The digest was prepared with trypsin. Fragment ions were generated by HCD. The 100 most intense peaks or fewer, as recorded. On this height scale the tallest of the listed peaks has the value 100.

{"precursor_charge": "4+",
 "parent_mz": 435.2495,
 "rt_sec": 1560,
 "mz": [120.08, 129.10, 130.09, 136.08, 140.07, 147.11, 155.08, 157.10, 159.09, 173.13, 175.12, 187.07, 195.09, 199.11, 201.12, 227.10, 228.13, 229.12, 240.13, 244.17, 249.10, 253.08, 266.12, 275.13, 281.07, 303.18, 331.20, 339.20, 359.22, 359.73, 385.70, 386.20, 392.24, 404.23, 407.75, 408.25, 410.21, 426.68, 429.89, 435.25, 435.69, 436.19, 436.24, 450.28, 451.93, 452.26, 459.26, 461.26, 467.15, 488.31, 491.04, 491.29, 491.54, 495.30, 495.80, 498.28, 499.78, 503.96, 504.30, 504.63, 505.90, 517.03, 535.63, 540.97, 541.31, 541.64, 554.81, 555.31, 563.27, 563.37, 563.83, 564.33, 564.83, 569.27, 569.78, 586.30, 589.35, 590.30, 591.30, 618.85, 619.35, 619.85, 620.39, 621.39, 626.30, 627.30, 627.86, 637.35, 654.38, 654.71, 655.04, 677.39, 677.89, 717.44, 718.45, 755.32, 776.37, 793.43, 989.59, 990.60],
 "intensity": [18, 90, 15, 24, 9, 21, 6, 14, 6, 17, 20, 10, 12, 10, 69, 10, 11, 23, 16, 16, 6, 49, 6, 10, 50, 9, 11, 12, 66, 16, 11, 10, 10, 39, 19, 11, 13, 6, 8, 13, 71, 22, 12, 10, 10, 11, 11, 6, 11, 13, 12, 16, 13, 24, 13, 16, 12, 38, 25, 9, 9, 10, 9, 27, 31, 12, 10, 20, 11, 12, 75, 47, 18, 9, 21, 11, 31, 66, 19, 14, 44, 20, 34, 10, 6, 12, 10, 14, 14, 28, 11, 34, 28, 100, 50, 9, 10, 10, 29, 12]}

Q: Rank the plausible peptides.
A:
  VEGVVQHGSKPGLFRK [0.99]

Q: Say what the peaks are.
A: 120.08 imm. F | 129.10 y1-H2O | 130.09 y1-NH3 | 147.11 y1 | 201.12 a2 | 229.12 b2 | 359.22 y6 2+ | 359.73 y6 2+ iso1 | 410.21 internal-HGSK | 435.25 prec 4+ | 450.28 y3 | 451.93 y12 3+ | 452.26 y12 3+ iso1 | 495.30 y9 2+ | 495.80 y9 2+ iso1 | 503.96 y14 3+ | 504.30 y14 3+ iso1 | 504.63 y14 3+ iso2 | 555.31 y10-NH3 2+ | 563.37 y4 | 563.83 y10 2+ | 564.33 y10 2+ iso1 | 564.83 y10 2+ iso2 | 618.85 y11-H2O 2+ | 619.35 y11-NH3 2+ | 619.85 y11-NH3 2+ iso1 | 620.39 y5 | 627.86 y11 2+ | 677.39 y12 2+ | 677.89 y12 2+ iso1 | 717.44 y6 | 718.45 y6 iso1 | 989.59 y9 | 990.60 y9 iso1